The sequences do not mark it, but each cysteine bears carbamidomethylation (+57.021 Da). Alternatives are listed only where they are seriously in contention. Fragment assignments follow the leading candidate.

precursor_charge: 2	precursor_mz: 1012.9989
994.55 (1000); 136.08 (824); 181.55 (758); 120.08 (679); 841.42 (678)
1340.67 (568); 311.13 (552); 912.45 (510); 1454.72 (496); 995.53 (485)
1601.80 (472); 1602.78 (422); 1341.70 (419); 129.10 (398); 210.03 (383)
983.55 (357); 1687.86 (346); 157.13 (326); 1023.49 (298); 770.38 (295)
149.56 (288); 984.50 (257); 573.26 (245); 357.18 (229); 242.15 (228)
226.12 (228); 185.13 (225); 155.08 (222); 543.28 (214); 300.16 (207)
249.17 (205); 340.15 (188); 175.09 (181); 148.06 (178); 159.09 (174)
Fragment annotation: 120.08: immonium F; 136.08: immonium Y; 148.06: y1; 157.13: a2; 185.13: b2; 311.13: y2; 841.42: b8; 912.45: b9; 1340.67: b13; 1454.72: b15; 1601.80: b16
Proposed peptides:
  AIAENRADAVTLDGGFIYE | probable
Modifications: none
Elemental formula: C89H137N23O31
Calculated mass: 2023.9851 Da
Explained intensity: 41%
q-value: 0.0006
Protein: Lactotransferrin (LTF, P02788)
Organism: Homo sapiens
Observed mass: 2023.983 Da

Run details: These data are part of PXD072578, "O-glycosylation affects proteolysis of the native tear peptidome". organism=Homo sapiens. Sample details: material: tear fluid; extract: endogenous peptides (10 kDa filtrate). The peptides under study were measured in the absence of a protease digestion step. Acquisition details: instrument Orbitrap Eclipse, fragmentation HCD.